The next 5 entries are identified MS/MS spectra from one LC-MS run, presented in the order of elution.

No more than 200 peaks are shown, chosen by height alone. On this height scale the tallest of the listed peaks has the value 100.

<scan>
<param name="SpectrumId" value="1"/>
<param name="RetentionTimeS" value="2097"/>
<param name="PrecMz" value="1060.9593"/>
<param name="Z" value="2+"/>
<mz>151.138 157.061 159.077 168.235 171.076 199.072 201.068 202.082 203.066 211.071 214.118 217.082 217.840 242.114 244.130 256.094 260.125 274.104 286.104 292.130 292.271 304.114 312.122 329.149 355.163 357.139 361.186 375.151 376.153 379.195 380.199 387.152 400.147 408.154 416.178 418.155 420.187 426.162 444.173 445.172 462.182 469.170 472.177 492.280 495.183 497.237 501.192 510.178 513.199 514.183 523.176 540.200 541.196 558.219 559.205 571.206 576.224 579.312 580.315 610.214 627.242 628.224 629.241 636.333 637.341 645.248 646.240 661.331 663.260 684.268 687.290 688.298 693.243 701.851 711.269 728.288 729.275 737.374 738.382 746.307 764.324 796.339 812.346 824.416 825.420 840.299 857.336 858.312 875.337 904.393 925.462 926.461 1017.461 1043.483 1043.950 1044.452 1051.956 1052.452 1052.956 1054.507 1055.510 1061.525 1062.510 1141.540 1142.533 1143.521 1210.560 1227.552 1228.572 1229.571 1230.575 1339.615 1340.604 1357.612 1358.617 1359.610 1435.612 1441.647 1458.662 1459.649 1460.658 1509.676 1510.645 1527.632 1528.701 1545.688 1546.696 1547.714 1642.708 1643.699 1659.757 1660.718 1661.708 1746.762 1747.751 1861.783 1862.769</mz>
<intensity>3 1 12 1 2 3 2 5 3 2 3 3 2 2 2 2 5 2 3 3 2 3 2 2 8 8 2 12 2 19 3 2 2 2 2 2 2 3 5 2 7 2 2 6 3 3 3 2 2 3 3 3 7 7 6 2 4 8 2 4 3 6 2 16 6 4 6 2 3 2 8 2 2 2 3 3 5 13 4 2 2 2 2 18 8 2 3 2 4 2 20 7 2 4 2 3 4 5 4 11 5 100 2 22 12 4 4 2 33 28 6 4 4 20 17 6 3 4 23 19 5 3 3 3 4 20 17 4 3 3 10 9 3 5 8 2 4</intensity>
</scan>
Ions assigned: 151.138 -> y1 +K[+4.0251]; 379.195 -> y2 +C[+125.0477]; 492.280 -> y3 +L; 579.312 -> y4 +S; 636.333 -> y5 +G; 737.374 -> y6 +T; 824.416 -> y7 +S; 925.462 -> y8 +T; 1054.507 -> y9 +E; 1141.540 -> y10 +S; 1228.572 -> y11 +S; 1357.612 -> y12 +E; 1458.662 -> y13 +T; 1545.688 -> y14 +S; 1746.762 -> y16 +SN; 1861.783 -> y17 +D; 159.077 -> b2 +TG; 260.125 -> b3 +T; 375.151 -> b4 +D; 462.182 -> b5 +S; 576.224 -> b6 +N; 663.260 -> b7 +S; 361.186 -> y2-H2O; 1210.560 -> y11-H2O; 1339.615 -> y12-H2O; 1441.647 -> y13-NH3; 1642.708 -> y15-NH3; 242.114 -> b3-H2O; 357.139 -> b4-H2O; 444.173 -> b5-H2O; 558.219 -> b6-H2O; 559.205 -> b6-NH3; 645.248 -> b7-H2O; 646.240 -> b7-NH3; 746.307 -> b8-H2O; 875.337 -> b9-H2O; 1051.956 -> p-H2O 2+; 199.072 -> internal-TD-H2O; 202.082 -> internal-SN; 203.066 -> internal-DS; 217.082 -> internal-TD; 256.094 -> internal-GTD-H2O; 274.104 -> internal-GTD; 286.104 -> internal-TDS-H2O; 304.114 -> internal-TDS; 418.155 -> internal-TDSN; 376.153 -> b4 isotope; 380.199 -> y2 isotope; 445.172 -> b5-H2O isotope; 580.315 -> y4 isotope; 637.341 -> y5 isotope; 738.382 -> y6 isotope; 825.420 -> y7 isotope; 926.461 -> y8 isotope; 1052.452 -> p-H2O 2+ isotope; 1052.956 -> p-H2O 2+ 2nd isotope; 1055.510 -> y9 isotope; 1229.571 -> y11 isotope; 1230.575 -> y11 2nd isotope; 1358.617 -> y12 isotope; 1359.610 -> y12 2nd isotope; 1546.696 -> y14 isotope; 1643.699 -> y15-NH3 isotope; 1747.751 -> y16 isotope
Putative peptide: TGTDSNSTESSETSTGSLC[+125.0477]K[+4.0251]
Est. probability: 90%

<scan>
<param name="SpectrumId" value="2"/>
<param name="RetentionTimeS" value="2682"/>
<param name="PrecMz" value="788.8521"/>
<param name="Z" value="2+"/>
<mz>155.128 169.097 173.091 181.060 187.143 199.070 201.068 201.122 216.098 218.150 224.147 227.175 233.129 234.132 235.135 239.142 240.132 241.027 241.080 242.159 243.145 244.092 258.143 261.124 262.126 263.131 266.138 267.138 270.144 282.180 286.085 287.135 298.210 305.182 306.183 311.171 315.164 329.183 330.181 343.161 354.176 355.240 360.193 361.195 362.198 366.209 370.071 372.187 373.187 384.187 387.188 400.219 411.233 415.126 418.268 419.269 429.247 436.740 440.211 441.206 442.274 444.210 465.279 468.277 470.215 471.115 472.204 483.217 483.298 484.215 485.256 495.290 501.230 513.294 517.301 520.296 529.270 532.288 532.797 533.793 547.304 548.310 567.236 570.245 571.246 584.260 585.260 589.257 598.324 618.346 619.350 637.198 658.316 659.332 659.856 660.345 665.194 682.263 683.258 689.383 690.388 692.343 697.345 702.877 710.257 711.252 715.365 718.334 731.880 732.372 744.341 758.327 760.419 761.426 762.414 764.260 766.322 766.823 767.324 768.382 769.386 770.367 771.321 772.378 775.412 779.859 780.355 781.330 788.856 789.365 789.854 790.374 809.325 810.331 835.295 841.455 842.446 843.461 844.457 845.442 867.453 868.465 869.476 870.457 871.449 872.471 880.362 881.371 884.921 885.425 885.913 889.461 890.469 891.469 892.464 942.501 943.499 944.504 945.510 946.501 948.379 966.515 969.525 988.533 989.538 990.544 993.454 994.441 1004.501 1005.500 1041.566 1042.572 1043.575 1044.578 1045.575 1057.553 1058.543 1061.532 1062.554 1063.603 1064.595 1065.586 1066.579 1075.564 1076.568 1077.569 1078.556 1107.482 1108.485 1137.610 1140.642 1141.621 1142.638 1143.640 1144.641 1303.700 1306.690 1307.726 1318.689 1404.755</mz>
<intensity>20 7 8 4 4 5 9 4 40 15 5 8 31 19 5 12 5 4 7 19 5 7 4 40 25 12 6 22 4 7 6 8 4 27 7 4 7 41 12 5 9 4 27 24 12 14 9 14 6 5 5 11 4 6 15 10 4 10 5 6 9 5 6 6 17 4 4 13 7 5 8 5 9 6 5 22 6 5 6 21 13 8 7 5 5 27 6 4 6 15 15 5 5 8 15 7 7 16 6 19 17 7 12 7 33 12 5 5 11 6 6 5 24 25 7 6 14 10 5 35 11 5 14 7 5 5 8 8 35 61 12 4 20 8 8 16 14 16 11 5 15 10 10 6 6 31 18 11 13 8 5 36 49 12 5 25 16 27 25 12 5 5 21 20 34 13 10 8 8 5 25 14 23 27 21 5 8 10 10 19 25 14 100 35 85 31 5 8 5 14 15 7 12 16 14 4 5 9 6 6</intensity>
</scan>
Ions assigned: 155.128 -> y1 +K[+8.0142]; 242.159 -> y2 +S; 470.215 -> y3 +C[+125.0477]; 584.260 -> y4 +N; 697.345 -> y5 +I; 768.382 -> y6 +A; 867.453 -> y7 +V; 1004.501 -> y8 +H; 1061.532 -> y9 +G; 286.085 -> b2 +C[+125.0477]G; 415.126 -> b3 +E; 710.257 -> b6 +TGH; 809.325 -> b7 +V; 880.362 -> b8 +A; 993.454 -> b9 +I; 1107.482 -> b10 +N; 224.147 -> y2-H2O; 567.236 -> y4-NH3; 201.068 -> a1; 682.263 -> a6; 781.330 -> a7; 788.856 -> p 2+; 585.260 -> y4 isotope; 769.386 -> y6 isotope; 810.331 -> b7 isotope; 881.371 -> b8 isotope; 1005.500 -> y8 isotope; 1108.485 -> b10 isotope
Putative peptide: C[+125.0477]GETGHVAINC[+125.0477]SK[+8.0142]
Est. probability: 90%

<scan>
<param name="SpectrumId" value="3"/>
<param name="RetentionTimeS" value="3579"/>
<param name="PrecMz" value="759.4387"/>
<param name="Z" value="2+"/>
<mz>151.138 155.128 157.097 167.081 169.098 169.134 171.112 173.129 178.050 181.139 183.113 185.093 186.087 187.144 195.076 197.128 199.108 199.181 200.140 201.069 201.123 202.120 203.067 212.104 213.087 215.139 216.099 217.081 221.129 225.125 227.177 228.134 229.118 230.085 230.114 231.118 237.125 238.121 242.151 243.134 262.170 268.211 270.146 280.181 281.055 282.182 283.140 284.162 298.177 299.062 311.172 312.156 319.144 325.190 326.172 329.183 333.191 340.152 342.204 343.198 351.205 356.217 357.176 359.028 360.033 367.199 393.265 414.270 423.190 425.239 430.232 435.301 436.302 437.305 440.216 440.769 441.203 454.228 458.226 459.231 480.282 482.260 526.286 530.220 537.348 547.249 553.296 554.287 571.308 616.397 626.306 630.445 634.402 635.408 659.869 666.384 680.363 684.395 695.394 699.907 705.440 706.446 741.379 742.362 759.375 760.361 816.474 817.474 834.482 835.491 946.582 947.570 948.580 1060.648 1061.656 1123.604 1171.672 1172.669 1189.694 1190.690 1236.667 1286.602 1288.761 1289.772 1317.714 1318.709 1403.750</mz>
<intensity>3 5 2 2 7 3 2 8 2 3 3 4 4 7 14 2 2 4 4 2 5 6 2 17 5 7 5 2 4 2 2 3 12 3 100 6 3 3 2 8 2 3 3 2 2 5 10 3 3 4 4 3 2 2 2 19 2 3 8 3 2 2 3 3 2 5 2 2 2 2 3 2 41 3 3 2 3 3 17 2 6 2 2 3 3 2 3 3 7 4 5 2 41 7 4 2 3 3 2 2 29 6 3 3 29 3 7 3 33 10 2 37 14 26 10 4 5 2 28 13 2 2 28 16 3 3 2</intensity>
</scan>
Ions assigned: 155.128 -> y1 +K[Label:13C(6)15N(2)]; 268.211 -> y2 +L; 436.302 -> y4 +PA; 537.348 -> y5 +T; 634.402 -> y6 +P; 705.440 -> y7 +A; 834.482 -> y8 +E; 947.570 -> y9 +L; 1060.648 -> y10 +L; 1189.694 -> y11 +E; 1288.761 -> y12 +V; 230.114 -> b2 +TQ; 329.183 -> b3 +V; 458.226 -> b4 +E; 571.308 -> b5 +L; 684.395 -> b6 +L; 616.397 -> y6-H2O; 816.474 -> y8-H2O; 1171.672 -> y11-H2O; 699.907 -> y13-H2O 2+; 212.104 -> b2-H2O; 213.087 -> b2-NH3; 311.172 -> b3-H2O; 312.156 -> b3-NH3; 440.216 -> b4-H2O; 441.203 -> b4-NH3; 553.296 -> b5-H2O; 554.287 -> b5-NH3; 666.384 -> b6-H2O; 202.120 -> a2; 430.232 -> a4; 169.098 -> internal-AP; 171.112 -> internal-PT-CO; 199.108 -> internal-PT; 199.181 -> internal-LL-CO; 200.140 -> internal-QV-CO; 201.123 -> internal-VE-CO; 215.139 -> internal-EL-CO; 225.125 -> internal-EL-H2O; 227.177 -> internal-LL; 228.134 -> internal-QV; 229.118 -> internal-VE; 243.134 -> internal-EL; 270.146 -> internal-APT; 282.182 -> internal-PAL; 342.204 -> internal-VEL; 356.217 -> internal-ELL; 357.176 -> internal-QVE; 367.199 -> internal-APTP; 480.282 -> internal-PTPAL; 231.118 -> b2 isotope; 437.305 -> y4 isotope; 459.231 -> b4 isotope; 635.408 -> y6 isotope; 706.446 -> y7 isotope; 817.474 -> y8-H2O isotope; 835.491 -> y8 isotope; 948.580 -> y9 isotope; 1061.656 -> y10 isotope; 1172.669 -> y11-H2O isotope; 1190.690 -> y11 isotope; 1289.772 -> y12 isotope
Putative peptide: TQVELLEAPTPALK[Label:13C(6)15N(2)]
Est. probability: 99%
Monoisotopic mass: 1516.8592 Da | Mass error: +2.4 ppm | Intensity explained: 75%

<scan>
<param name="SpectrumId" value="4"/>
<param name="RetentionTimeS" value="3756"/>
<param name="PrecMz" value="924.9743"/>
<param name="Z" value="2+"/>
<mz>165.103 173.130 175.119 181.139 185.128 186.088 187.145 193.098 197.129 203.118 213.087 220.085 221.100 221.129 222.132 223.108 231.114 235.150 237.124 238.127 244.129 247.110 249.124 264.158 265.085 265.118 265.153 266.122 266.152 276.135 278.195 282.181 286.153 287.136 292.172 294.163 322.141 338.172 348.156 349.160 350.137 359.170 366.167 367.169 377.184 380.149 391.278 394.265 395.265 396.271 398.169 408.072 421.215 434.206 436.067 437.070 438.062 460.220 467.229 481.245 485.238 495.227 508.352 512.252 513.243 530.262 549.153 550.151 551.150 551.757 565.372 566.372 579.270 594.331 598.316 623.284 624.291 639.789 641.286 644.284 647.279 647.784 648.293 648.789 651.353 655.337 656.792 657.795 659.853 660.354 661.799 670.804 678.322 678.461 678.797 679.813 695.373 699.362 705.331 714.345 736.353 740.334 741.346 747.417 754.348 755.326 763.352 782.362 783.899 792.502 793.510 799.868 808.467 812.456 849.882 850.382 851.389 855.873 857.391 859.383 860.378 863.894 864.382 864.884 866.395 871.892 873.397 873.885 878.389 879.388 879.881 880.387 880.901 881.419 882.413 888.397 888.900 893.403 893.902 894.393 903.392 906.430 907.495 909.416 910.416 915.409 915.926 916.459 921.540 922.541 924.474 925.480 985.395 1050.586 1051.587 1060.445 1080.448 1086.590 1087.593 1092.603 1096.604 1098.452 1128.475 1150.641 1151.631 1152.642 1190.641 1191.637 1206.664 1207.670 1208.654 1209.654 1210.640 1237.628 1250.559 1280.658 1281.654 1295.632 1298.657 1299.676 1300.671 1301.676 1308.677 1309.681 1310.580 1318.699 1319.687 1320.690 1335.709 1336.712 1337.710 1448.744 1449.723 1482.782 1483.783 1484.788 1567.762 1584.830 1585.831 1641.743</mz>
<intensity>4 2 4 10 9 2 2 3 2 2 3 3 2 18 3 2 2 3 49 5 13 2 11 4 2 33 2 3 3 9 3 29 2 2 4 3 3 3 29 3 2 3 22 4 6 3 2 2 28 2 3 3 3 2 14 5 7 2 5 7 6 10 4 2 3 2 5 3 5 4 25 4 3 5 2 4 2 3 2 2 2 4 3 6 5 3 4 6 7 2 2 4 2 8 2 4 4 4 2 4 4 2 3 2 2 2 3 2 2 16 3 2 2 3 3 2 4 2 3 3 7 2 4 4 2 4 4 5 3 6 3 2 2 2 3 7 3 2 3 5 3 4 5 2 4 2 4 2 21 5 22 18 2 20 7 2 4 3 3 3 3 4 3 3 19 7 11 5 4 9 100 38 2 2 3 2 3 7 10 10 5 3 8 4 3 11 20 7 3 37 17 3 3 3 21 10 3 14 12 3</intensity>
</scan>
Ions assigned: 185.128 -> y1 +R[Label:13C(6)15N(4)]; 282.181 -> y2 +P; 395.265 -> y3 +L; 508.352 -> y4 +I; 565.372 -> y5 +G; 678.461 -> y6 +I; 792.502 -> y7 +N; 921.540 -> y8 +E; 1050.586 -> y9 +E; 1151.631 -> y10 +T; 1208.654 -> y11 +G; 1336.712 -> y12 +Q; 1483.783 -> y13 +F; 1584.830 -> y14 +T; 265.118 -> b2 +TY; 366.167 -> b3 +T; 1567.762 -> b14; 265.153 -> y2-NH3; 1190.641 -> y11-H2O; 1318.699 -> y12-H2O; 1319.687 -> y12-NH3; 659.853 -> y12-H2O 2+; 247.110 -> b2-H2O; 348.156 -> b3-H2O; 495.227 -> b4-H2O; 623.284 -> b5-H2O; 237.124 -> a2; 338.172 -> a3; 916.459 -> p-NH3 2+; 186.088 -> internal-QG; 221.129 -> internal-TF-CO; 231.114 -> internal-TF-H2O; 249.124 -> internal-TF; 276.135 -> internal-FQ; 287.136 -> internal-QGT; 359.170 -> internal-TFQ-H2O; 377.184 -> internal-TFQ; 434.206 -> internal-TFQG; 222.132 -> internal-TF-CO isotope; 238.127 -> a2 isotope; 266.122 -> b2 isotope; 349.160 -> b3-H2O isotope; 367.169 -> b3 isotope; 396.271 -> y3 isotope; 566.372 -> y5 isotope; 624.291 -> b5-H2O isotope; 660.354 -> y12-H2O 2+ isotope; 793.510 -> y7 isotope; 922.541 -> y8 isotope; 1051.587 -> y9 isotope; 1152.642 -> y10 isotope; 1191.637 -> y11-H2O isotope; 1209.654 -> y11 isotope; 1320.690 -> y12-NH3 isotope; 1337.710 -> y12 isotope; 1484.788 -> y13 isotope; 1585.831 -> y14 isotope
Putative peptide: TYTFQGTEENIGILPR[Label:13C(6)15N(4)]
Est. probability: 99%
Monoisotopic mass: 1847.9293 Da | Mass error: +2.6 ppm | Intensity explained: 58%

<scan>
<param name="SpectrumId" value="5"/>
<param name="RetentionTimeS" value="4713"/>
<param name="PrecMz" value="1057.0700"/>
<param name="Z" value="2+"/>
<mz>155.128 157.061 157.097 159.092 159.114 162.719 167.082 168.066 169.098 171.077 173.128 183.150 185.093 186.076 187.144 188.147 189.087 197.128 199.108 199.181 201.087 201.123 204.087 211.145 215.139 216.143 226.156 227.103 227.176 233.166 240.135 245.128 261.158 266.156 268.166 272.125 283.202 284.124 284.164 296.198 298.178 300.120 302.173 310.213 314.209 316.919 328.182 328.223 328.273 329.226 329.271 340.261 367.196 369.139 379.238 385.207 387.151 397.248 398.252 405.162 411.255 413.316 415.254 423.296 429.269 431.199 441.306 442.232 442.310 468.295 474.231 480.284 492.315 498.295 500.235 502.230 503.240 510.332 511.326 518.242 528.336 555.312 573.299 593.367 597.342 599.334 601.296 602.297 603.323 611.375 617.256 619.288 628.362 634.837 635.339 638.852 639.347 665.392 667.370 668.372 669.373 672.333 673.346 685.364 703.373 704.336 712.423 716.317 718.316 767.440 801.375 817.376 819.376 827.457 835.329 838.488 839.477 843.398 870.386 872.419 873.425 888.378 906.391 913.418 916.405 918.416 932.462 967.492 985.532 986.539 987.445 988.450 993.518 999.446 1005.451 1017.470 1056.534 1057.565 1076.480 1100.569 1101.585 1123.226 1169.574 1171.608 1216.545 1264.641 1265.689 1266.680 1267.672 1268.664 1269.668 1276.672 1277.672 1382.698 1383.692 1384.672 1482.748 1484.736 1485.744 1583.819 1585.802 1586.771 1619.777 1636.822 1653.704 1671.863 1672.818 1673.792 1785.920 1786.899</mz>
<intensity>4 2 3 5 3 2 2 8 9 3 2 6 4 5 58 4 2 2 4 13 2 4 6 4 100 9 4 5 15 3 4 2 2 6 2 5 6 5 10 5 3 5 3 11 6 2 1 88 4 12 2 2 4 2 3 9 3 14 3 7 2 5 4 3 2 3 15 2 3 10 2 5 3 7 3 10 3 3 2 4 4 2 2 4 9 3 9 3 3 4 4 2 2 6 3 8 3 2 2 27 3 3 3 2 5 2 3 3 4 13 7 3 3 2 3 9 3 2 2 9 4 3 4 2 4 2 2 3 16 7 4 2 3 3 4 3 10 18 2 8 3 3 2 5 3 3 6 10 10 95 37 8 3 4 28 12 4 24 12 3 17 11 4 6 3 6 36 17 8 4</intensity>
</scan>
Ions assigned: 155.128 -> y1 +K[Label:13C(6)15N(2)]; 284.164 -> y2 +E; 397.248 -> y3 +L; 468.295 -> y4 +A; 597.342 -> y5 +E; 668.372 -> y6 +A; 767.440 -> y7 +V; 838.488 -> y8 +A; 985.532 -> y9 +F; 1100.569 -> y10 +D; 1171.608 -> y11 +A; 1268.664 -> y12 +P; 634.837 -> y12 2+; 1383.692 -> y13 +D; 1484.736 -> y14 +T; 1585.802 -> y15 +T; 1672.818 -> y16 +S; 1785.920 -> y17 +L; 215.139 -> b2 +TI; 328.223 -> b3 +L; 441.306 -> b4 +L; 528.336 -> b5 +S; 266.156 -> y2-H2O; 379.238 -> y3-H2O; 197.128 -> b2-H2O; 310.213 -> b3-H2O; 423.296 -> b4-H2O; 510.332 -> b5-H2O; 611.375 -> b6-H2O; 712.423 -> b7-H2O; 827.457 -> b8-H2O; 187.144 -> a2; 413.316 -> a4; 169.098 -> internal-PA; 171.077 -> internal-ST-H2O; 173.128 -> internal-LS-CO; 189.087 -> internal-ST; 199.181 -> internal-IL-CO; 201.087 -> internal-AE; 201.123 -> internal-LS; 227.176 -> internal-IL; 272.125 -> internal-AEA; 284.124 -> internal-DPA; 296.198 -> internal-LLS-H2O; 302.173 -> internal-LST; 314.209 -> internal-LLS; 340.261 -> internal-ILL; 385.207 -> internal-AEAL; 405.162 -> internal-STTD; 415.254 -> internal-LLST; 502.230 -> internal-PADFA; 601.296 -> internal-PADFAV; 188.147 -> a2 isotope; 216.143 -> b2 isotope; 329.226 -> b3 isotope; 398.252 -> y3 isotope; 442.310 -> b4 isotope; 602.297 -> internal-PADFAV isotope; 635.339 -> y12 2+ isotope; 669.373 -> y6 isotope; 986.539 -> y9 isotope; 1269.668 -> y12 isotope; 1485.744 -> y14 isotope
Putative peptide: TILLSTTDPADFAVAEALEK[Label:13C(6)15N(2)]
Est. probability: 99%
Monoisotopic mass: 2112.1082 Da | Mass error: +8.2 ppm | Intensity explained: 66%

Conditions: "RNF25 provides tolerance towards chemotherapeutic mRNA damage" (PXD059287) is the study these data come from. The sample was obtained from Homo sapiens. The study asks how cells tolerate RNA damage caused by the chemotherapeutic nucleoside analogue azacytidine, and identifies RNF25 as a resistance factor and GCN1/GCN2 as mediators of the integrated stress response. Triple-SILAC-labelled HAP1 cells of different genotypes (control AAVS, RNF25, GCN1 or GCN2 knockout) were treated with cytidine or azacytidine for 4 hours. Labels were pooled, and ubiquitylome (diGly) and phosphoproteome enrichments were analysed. Sample details: strain: HAP1; material: cells; dose: 5 µM; time: 4 hours; extract: diGly (ubiquitin remnant) peptide enrichment. Proteins were cut into peptides with trypsin. Tandem mass spectra were obtained on Q Exactive Plus by means of HCD fragmentation.